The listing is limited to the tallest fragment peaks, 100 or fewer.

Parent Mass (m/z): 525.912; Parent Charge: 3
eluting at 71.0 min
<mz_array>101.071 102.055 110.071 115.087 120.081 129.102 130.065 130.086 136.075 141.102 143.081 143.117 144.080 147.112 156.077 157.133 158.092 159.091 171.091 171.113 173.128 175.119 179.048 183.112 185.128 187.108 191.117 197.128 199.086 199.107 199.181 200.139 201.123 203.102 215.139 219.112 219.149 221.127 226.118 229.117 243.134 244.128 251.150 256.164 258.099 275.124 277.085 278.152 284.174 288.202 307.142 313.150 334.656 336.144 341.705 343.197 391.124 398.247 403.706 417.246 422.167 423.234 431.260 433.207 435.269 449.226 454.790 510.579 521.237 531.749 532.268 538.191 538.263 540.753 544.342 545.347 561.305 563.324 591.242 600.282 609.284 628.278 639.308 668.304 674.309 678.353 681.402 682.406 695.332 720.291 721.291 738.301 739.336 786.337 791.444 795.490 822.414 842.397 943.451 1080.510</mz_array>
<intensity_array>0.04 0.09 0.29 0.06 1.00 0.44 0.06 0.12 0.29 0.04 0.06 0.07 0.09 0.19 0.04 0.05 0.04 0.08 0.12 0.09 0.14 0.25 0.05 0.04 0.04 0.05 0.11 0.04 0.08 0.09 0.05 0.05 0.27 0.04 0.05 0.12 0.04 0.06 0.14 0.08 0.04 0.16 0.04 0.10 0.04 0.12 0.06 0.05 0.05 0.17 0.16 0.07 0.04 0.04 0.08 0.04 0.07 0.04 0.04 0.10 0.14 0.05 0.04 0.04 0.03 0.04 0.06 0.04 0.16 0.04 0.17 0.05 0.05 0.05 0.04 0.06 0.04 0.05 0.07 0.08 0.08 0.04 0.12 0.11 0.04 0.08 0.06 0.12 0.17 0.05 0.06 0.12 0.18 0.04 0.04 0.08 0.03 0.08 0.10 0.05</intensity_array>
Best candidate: TVM(ox)ENFVAFVDKC(cam)
Estimated confidence: confident
Lower-ranked matches: none in contention
Modified residues: oxidation on M3 and carbamidomethylation on C13
Elemental formula: C69H106N16O22S2
Monoisotopic mass: 1574.7109 Da
Explained intensity: 29%
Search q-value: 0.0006
Organism: Bos taurus
Termini: one end was not made by the enzyme
Marked peaks:
- 179.048: y1 +C(cam)
- 307.142: y2 +K
- 422.167: y3 +D
- 521.237: y4 +V
- 668.304: y5 +F
- 334.656: y5^2
- 739.336: y6 +A
- 201.123: b2 +TV
- 591.242: b5 +M(ox)EN
- 183.112: b2-H2O
- 674.309: b6-CH4SO
- 173.128: a2
- 343.197: internal VDK
- 391.124: internal M(ox)EN
- 417.246: internal VAFV
- 433.207: internal AFVD
- 538.191: internal M(ox)ENF
- 102.055: imm. E
- 120.081: imm. F

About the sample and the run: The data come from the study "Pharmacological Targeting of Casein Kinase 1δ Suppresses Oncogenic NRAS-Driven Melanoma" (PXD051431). Species of origin: Homo sapiens. The sample: material: cells; treatment: bait: FLAG-S-USP46; extract: tandem affinity purification (anti-FLAG then S-protein). Proteins were proteolysed with trypsin. These are HCD spectra acquired on Q Exactive.